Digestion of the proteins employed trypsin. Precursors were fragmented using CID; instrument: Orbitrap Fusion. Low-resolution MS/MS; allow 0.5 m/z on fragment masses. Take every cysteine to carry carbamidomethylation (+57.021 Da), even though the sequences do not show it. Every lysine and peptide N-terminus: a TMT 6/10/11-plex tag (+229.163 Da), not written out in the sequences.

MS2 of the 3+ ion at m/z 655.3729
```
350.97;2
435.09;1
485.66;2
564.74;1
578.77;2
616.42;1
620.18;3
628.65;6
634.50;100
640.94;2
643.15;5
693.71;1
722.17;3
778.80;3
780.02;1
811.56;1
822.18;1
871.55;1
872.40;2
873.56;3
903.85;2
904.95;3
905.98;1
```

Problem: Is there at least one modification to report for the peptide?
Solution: The answer is yes: oxidation on M12.

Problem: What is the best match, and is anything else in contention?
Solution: IKPATWETGISM(+15.99)R
Confidence in the match: 0.99

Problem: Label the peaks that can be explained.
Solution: 350.97 b2++, 643.15 b7++, 722.17 b9++, 778.80 b10++

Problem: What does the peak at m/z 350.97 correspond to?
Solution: What appears at m/z 350.97 is b2++, namely the first 2 residues (IK), charge 2+.

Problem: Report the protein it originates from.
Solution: Neuropilin-1 (NRP1, O14786), residues 406 to 418.